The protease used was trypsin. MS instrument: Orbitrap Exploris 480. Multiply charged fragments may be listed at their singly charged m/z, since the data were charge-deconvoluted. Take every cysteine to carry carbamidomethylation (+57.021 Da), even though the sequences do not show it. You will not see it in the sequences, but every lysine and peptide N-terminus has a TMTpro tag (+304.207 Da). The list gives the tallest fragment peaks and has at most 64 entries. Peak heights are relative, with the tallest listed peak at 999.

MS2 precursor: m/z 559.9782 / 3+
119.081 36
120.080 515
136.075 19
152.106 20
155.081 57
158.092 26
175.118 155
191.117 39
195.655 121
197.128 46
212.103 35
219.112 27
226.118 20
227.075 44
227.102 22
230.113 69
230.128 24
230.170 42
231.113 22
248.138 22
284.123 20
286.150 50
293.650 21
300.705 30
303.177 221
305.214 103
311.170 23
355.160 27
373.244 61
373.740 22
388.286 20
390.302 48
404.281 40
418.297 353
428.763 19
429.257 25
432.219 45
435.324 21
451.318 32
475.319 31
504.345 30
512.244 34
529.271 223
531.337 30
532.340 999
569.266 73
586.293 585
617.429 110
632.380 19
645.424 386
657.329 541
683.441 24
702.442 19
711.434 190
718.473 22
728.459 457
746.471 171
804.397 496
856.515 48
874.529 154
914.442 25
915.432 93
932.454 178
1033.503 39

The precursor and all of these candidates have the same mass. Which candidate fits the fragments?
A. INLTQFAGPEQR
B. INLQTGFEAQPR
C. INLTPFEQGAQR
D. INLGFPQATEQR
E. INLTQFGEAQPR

A
Tally of matched b and y ions: 15 for A, 7 for B, 8 for C, 8 for D and 10 for E.

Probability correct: 0.99
Ions assigned: 120.080 -> immonium F, 155.081 -> int GP, 158.092 -> y1-NH3, 175.118 -> y1, 191.117 -> int FA-CO, 212.103 -> int TQ-H2O, 219.112 -> int FA, 226.118 -> int AGP, 227.102 -> int PE, 230.113 -> int TQ, 284.123 -> int GPE, 286.150 -> y2-NH3, 293.650 -> y5 2+, 303.177 -> y2, 305.214 -> intact tag, 355.160 -> int PEQ, 390.302 -> a1, 418.297 -> b1, 432.219 -> y3, 504.345 -> a2, 512.244 -> y4-NH3, 529.271 -> y4, 532.340 -> b2, 569.266 -> y5-NH3, 586.293 -> y5, 617.429 -> a3, 645.424 -> b3, 657.329 -> y6, 718.473 -> a4, 728.459 -> b4-H2O, 746.471 -> b4, 804.397 -> y7, 856.515 -> b5-H2O, 874.529 -> b5, 914.442 -> y8-H2O, 915.432 -> y8-NH3, 932.454 -> y8, 1033.503 -> y9